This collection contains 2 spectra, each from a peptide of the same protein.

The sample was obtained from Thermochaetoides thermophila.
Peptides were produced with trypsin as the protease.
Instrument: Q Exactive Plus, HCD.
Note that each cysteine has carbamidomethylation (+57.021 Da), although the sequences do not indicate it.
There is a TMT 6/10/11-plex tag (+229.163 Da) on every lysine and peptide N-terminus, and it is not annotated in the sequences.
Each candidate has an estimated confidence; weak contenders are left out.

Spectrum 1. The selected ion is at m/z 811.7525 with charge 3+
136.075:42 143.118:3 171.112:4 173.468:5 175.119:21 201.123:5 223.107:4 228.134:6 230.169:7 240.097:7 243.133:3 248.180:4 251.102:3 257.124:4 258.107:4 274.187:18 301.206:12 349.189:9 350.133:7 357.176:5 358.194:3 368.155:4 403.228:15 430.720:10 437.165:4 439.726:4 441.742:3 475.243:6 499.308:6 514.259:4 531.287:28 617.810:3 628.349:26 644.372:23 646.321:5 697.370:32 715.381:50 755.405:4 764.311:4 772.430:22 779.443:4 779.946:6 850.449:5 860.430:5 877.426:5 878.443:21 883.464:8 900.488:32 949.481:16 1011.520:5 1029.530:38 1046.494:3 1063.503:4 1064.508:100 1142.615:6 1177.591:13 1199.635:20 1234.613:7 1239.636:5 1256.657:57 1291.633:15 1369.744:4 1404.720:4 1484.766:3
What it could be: {"APTESYADIGGLEQQIQEVR": "99%"}
Fragment ions: b8 1064.508, y11 1256.657, b5 715.381, immonium Y 136.075, y8 1029.530, y7 900.488, b5-H2O 697.370, y4 531.287, b4 628.349, y5 644.372, y6 772.430, b6 878.443, y1 175.119, y10 1199.635, y2 274.187, b7 949.481, y3 403.228, b11 1291.633, b9 1177.591, b1 301.206, y7-NH3 883.464, b10 1234.613, internal-EQ-H2O 240.097, internal-YAD 350.133, cleaved tag 230.169, y9 1142.615, internal-IGG 228.134, b3 499.308, y8-H2O 1011.520, y11-NH3 1239.636, a6 850.449, internal-QEV 357.176, b6-H2O 860.430, internal-EQ 258.107, y12 1369.744, internal-QQ 257.124, internal-SYAD 437.165, internal-IG 171.112, internal-SY-CO 223.107, y6-NH3 755.405, y4-NH3 514.259, b12 1404.720, y13 1484.766, internal-LE 243.133, internal-IG-CO 143.118, y7-H2O 2+ 441.742, b8-H2O 1046.494, internal-SY 251.102

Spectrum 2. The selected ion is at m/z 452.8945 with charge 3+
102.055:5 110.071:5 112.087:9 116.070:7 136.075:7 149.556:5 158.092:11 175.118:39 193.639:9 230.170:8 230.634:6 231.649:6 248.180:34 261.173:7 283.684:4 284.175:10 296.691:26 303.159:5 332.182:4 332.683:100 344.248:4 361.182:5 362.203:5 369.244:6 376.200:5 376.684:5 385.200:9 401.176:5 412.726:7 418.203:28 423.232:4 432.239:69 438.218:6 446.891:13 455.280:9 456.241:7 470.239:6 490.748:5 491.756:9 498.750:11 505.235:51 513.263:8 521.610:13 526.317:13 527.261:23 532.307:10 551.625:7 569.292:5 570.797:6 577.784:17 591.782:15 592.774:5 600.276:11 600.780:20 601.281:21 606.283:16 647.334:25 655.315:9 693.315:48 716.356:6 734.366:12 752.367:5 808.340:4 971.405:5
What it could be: {"RYDSTSGGER": "99%"}
Fragment ions: b3 2+ 332.683, y5 505.235, y7 693.315, y1 175.118, y4 418.203, b3-NH3 647.334, b8 2+ 527.261, y6 606.283, b9 2+ 591.782, parent-H2O 3+ 446.891, b4-NH3 734.366, y1-NH3 158.092, b7 2+ 498.750, b2-NH3 532.307, b1 2+ 193.639, immonium R-NH3 112.087, cleaved tag 230.170, immonium Y 136.075, b6 2+ 470.239, y3 361.182, y9 971.405, b4 2+ 376.200, y4-NH3 401.176, immonium E 102.055, y8 808.340

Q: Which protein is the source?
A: 26S proteasome regulatory subunit 4 homolog (CTHT_0068820, G0SH60, Chaetomium thermophilum).

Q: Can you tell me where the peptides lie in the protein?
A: APTESYADIGGLEQQIQEVR (198-217), RYDSTSGGER (313-322).

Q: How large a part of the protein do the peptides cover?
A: Of the 459 residues in the protein, the peptides cover 30, or 7%.